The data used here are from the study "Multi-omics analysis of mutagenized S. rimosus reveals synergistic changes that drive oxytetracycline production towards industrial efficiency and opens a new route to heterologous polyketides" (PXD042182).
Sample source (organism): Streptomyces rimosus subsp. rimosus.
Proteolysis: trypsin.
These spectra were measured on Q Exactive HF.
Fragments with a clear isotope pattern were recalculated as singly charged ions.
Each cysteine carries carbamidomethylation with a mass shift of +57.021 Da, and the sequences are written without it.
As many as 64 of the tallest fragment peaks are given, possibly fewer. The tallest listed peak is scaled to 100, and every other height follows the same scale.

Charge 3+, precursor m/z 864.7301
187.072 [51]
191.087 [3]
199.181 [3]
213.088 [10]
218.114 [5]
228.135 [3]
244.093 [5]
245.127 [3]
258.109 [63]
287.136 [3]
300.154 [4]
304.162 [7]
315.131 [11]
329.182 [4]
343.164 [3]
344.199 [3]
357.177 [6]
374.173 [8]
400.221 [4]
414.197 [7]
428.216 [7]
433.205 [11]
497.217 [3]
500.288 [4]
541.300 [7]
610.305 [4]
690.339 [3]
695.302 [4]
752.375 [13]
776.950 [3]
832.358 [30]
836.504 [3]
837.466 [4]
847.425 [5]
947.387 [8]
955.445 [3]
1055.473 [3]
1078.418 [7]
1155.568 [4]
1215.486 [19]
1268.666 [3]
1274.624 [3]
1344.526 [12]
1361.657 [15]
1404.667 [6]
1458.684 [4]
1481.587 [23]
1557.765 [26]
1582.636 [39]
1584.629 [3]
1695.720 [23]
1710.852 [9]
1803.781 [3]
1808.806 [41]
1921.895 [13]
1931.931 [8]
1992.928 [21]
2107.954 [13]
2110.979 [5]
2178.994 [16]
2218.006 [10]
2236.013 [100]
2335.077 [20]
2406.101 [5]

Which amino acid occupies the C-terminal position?
Residue: arginine (R).

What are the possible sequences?
DAAVGADAILITHEHMDHFDEER, 0.99

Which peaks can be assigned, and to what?
187.072  b2
228.135  internal AVG
244.093  internal GAD
258.109  b3
287.136  y2-NH3
300.154  internal DAI
304.162  y2
315.131  internal GADA
329.182  a4
343.164  internal VGAD
357.177  b4
414.197  b5
433.205  y3
695.302  y5
832.358  y6
947.387  y7
1078.418  y8
1215.486  y9
1344.526  y10
1481.587  y11
1582.636  y12
1695.720  y13
1808.806  y14
1921.895  y15
1992.928  y16
2107.954  y17
2178.994  y18
2218.006  y19-H2O
2236.013  y19
2335.077  y20
2406.101  y21

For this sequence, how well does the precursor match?
Computed m/z 864.7310, giving -1.0 ppm error.

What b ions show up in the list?
b2, b3, b4 and b5.

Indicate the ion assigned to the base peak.
Identity of m/z 2236.013: y19 - the last 19 residues (GADAILITHEHMDHFDEER), charge 1+.